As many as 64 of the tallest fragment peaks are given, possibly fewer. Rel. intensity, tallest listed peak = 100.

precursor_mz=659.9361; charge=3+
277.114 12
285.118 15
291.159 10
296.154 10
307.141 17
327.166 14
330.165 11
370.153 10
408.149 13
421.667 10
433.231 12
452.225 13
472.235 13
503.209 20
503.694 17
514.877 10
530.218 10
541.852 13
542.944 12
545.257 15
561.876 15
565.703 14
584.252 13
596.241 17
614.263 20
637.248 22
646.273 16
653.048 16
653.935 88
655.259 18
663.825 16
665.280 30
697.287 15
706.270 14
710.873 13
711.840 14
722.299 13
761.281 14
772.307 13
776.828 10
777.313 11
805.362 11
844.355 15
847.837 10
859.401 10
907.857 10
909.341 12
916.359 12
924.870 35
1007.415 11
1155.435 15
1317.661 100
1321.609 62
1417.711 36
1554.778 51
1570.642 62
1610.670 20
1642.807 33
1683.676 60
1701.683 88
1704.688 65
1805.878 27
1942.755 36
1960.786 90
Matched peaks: y2 +C[+57.0215]K (307.141), y4 +HT (545.257), y6(2+) +HC[+57.0215] (421.667), y7(2+) +Y (503.209), y8(2+) +W (596.241), y11 +NQH (1570.642), y12 +M (1701.683), y13(2+) +F (924.870), b2 +EF (277.114), b13(2+) (916.359), y11-H2O(2+) (776.828), y11-NH3(2+) (777.313), y12-H2O (1683.676), precursor-H2O(3+) (653.935)
First choice: EFMNQHWYHC[+57.0215]HTC[+57.0215]K (99%)
Theoretical neutral mass: 1976.7869 Da
Intensity explained: 30%
Bond coverage: 9 of 13
Measured neutral mass: 1976.786 Da
Order not fixed by the main ion series: N4-H6, H9-C10, H11-T12

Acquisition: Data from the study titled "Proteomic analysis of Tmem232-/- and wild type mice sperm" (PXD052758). The sample was prepared from Mus musculus. Recorded for this sample: material: sperm from caudal epididymis; time: 8 weeks old; multiplexed genotypes: Tmem232 knockout and wild type. Protease for the digest: trypsin. MS instrument: timsTOF Pro. Fragment m/z values are singly charged equivalents where a charge could be assigned, and as recorded otherwise.